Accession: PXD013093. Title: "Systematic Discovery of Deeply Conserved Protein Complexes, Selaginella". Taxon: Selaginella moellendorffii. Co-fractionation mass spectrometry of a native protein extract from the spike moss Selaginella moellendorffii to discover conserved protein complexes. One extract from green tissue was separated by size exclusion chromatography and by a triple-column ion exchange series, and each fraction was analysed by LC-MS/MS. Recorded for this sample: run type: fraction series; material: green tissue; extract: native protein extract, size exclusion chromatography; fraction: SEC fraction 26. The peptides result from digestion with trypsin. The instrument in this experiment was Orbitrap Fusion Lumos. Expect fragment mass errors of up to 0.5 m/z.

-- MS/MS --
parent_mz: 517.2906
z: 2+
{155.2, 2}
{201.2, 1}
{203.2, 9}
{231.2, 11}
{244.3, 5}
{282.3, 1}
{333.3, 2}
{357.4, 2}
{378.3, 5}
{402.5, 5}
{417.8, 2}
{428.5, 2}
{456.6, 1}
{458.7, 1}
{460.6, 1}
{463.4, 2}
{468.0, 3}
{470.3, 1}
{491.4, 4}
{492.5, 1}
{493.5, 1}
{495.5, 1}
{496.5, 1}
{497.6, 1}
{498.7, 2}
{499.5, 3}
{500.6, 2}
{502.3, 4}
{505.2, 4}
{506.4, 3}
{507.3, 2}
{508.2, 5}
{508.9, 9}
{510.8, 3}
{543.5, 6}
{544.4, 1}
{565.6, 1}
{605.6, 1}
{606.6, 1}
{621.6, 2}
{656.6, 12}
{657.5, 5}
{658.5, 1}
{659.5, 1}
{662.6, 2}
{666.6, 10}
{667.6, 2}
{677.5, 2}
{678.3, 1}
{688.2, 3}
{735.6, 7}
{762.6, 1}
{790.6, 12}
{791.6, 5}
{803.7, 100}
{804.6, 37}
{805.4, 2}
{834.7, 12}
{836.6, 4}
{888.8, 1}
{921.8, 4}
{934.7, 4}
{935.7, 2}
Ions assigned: y2+ +PK = 244.3; y5+ +DAI = 543.5; y6+ +I = 656.6; y7+ +F = 803.7; y7++ = 402.5; y8+ +M = 934.7; y8++ = 468.0; b2+ +VM = 231.2; b3+ +F = 378.3; b4+ +I = 491.4; b6+ +DA = 677.5; b7+ +I = 790.6; a2+ = 203.2; b4+ M+1 = 492.5; y5+ M+1 = 544.4; y6+ M+1 = 657.5; b6+ M+1 = 678.3; b7+ M+1 = 791.6; y7+ M+1 = 804.6; y8+ M+1 = 935.7
Assignment: VMFIDAIPK
Confidence: 99%
Modified residues: none; Calculated mass: 1032.5678 Da; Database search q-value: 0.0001; Measured neutral mass: 1032.567 Da